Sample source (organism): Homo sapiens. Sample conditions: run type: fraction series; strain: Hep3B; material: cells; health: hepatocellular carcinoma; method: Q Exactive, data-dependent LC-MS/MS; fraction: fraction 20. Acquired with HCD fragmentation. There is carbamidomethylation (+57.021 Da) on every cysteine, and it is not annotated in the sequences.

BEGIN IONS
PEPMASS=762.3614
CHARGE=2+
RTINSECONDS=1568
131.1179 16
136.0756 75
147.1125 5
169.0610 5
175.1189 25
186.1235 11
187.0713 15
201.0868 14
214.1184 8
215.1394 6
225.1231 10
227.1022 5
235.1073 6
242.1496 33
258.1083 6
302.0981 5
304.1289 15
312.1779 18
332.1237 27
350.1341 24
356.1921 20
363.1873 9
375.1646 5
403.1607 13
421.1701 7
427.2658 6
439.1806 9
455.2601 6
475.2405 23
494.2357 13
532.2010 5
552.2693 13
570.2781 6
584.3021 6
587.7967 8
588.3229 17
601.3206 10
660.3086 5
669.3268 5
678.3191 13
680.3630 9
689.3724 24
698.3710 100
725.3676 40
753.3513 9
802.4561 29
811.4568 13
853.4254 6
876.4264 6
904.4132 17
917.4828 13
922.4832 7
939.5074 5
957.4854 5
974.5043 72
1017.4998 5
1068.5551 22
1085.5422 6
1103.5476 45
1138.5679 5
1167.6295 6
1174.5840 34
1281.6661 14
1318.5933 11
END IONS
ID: EGYAEGDLTLYHR
Confidence: almost certain, 99%
Not ruled out: none close
Formula: C67H98N18O23; Calculated monoisotopic mass: 1522.7052 Da; Precursor error: +2.0 ppm; Explained intensity: 53%; Protein: pre-rRNA 2'-O-ribose RNA methyltransferase FTSJ3 (FTSJ3, Q8IY81); Residues: 239-251; Precursor neutral mass: 1522.708 Da; Stretches of unproven order: E1-G2
What each peak is:
- 136.08: immonium Y
- 169.06: b2-H2O
- 175.12: y1
- 187.07: b2
- 201.09: internal AE
- 215.14: internal LT
- 235.11: internal YA
- 258.11: internal AEG
- 302.10: internal EGD
- 312.18: y2
- 332.12: b3-H2O
- 350.13: b3
- 403.16: b4-H2O
- 421.17: b4
- 475.24: y3
- 532.20: b5-H2O
- 587.80: y10 2+
- 588.32: y4
- 669.33: y11 2+
- 689.37: y5
- 753.35: p-H2O 2+
- 802.46: y6
- 917.48: y7
- 957.49: y8-NH3
- 974.50: y8
- 1085.54: y9-H2O
- 1103.55: y9
- 1174.58: y10